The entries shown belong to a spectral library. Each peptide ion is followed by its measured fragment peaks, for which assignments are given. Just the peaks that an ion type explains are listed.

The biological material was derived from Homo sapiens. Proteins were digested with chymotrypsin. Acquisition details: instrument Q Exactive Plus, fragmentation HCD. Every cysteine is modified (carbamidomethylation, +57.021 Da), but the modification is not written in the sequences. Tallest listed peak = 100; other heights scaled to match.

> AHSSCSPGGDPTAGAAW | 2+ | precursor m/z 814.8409
1424.567=12% = b16
1353.541=23% = b15
1282.511=12% = b14
1225.483=13% = b13
1154.433=9% = b12
1136.437=8% = b12-H2O
999.442=8% = y11
956.350=75% = b10
938.337=13% = b10-H2O
841.320=8% = b9
712.802=8% = b16++
677.273=28% = b15++
673.328=22% = y7
668.270=17% = b15-H2O++
641.758=46% = b14++
633.252=19% = b14-H2O++ 13C
632.753=17% = b14-H2O++
630.228=29% = b6
613.244=13% = b13++
612.218=11% = b6-H2O
604.240=19% = b13-H2O++
568.719=13% = b12-H2O++
543.194=7% = b5
469.239=12% = internal PTAGAA
398.204=12% = internal PTAGA
327.166=11% = internal PTAG
327.129=43% = internal PGGD
296.133=8% = b3
276.134=88% = y2
271.139=12% = internal AGAA
209.103=21% = b2
205.097=100% = y1
200.102=24% = internal AGA
199.107=12% = internal PT
181.096=11% = internal PT-H2O
171.113=9% = internal PT-CO
159.091=27% = W immonium
155.081=12% = internal PG
129.066=7% = internal AG
110.071=14% = H immonium
101.071=11% = internal AG-CO
Certainty: near certain

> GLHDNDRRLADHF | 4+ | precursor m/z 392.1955
632.315=12% = b11++
482.162=11% = internal HDND
465.889=18% = y11+++
457.753=6% = y7++
421.877=10% = b11+++
420.203=5% = y10+++
405.192=4% = b4-H2O
349.919=10% = y11++++ 13C
349.668=16% = y11++++
305.501=4% = y7+++
303.146=10% = y2
301.651=3% = y5++
253.093=11% = internal HD
171.113=5% = b2
166.086=32% = y1
143.118=57% = a2
120.081=100% = F immonium
110.072=83% = H immonium
Certainty: very likely

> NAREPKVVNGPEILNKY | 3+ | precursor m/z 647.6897
1047.545=40% = y9
1030.522=15% = y9-NH3
933.503=33% = y8
894.515=27% = b8
816.445=57% = b15++
795.447=36% = b7
759.424=37% = b14++
750.913=22% = b14-NH3++
702.882=79% = b13++
696.377=59% = b6
694.371=31% = b13-NH3++
642.015=75% = p-NH3+++
637.829=27% = b12-NH3++
537.303=23% = y4
524.779=16% = b10-NH3++
504.782=16% = b9++
471.229=54% = b4
447.760=47% = b8++
424.218=33% = y3
398.226=72% = b7++
389.221=59% = b7-H2O++
348.692=30% = b6++
342.186=18% = b3
340.183=16% = b6-NH3++
310.175=55% = y2
284.124=15% = internal GPE
243.146=46% = internal NK
227.101=15% = internal EP
209.092=18% = internal EP-H2O
182.081=28% = y1
136.075=100% = Y immonium
Certainty: near certain

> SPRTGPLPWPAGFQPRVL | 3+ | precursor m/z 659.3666
1267.699=3% = y11
1170.643=7% = y10
992.532=39% = b9
984.562=100% = y9
964.537=29% = a9
887.509=30% = y8
816.473=39% = y7
806.453=4% = b8
759.451=8% = y6
709.399=70% = b7
681.404=20% = a7
622.371=6% = internal PRTGPL
612.385=8% = y5
596.315=4% = b6
545.295=5% = b10++
501.244=5% = internal PAGFQ
499.262=3% = b5
496.769=7% = b9++
492.785=47% = y9++
484.325=18% = y4
467.297=3% = y4-NH3
403.730=31% = b8++
394.725=3% = b8-H2O++
373.185=3% = internal FQP
355.204=6% = b7++
298.661=5% = b6++
284.139=27% = internal PW
256.145=20% = internal PW-CO
226.118=9% = internal QP
205.097=8% = internal GF
185.092=3% = b2
177.102=4% = internal GF-CO
169.097=13% = internal PA
159.092=6% = W immonium
141.102=13% = internal PA-CO
132.102=3% = y1
120.079=21% = F immonium
Certainty: near certain

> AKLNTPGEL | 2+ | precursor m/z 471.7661
811.428=27% = b8
794.411=15% = b8-NH3
793.421=12% = b8-H2O
682.389=14% = b7
665.362=8% = b7-NH3
664.384=8% = b7-H2O
528.316=15% = b5
516.264=12% = y5
511.291=9% = b5-NH3
510.304=16% = b5-H2O
457.278=5% = internal KLNT
427.267=7% = b4
415.218=43% = y4
410.241=6% = b4-NH3
397.210=14% = y4-H2O
385.172=7% = internal TPGE
313.222=7% = b3
295.214=6% = b3-H2O
284.124=34% = internal PGE
256.129=9% = internal TPG
243.133=30% = y2-H2O
200.139=27% = b2
132.102=100% = y1
102.055=29% = E immonium
Certainty: near certain

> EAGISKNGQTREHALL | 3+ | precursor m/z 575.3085
1138.591=11% = y10
797.929=13% = y15++
796.909=13% = b15++
787.902=15% = b15-H2O++
762.421=37% = y14++
740.369=71% = b14++
731.363=100% = b14-H2O++
704.850=54% = b13++
695.844=97% = b13-H2O++
677.366=44% = y12++
668.358=11% = y12-H2O++
627.318=15% = b12-H2O++
569.304=38% = p-H2O+++
258.108=25% = b3
245.186=43% = y2
216.134=16% = internal SK
201.087=18% = b2
185.128=13% = internal AL
183.076=39% = b2-H2O
173.092=48% = a2
157.134=17% = internal AL-CO
132.102=26% = y1
110.072=37% = H immonium
102.055=21% = a1
Certainty: near certain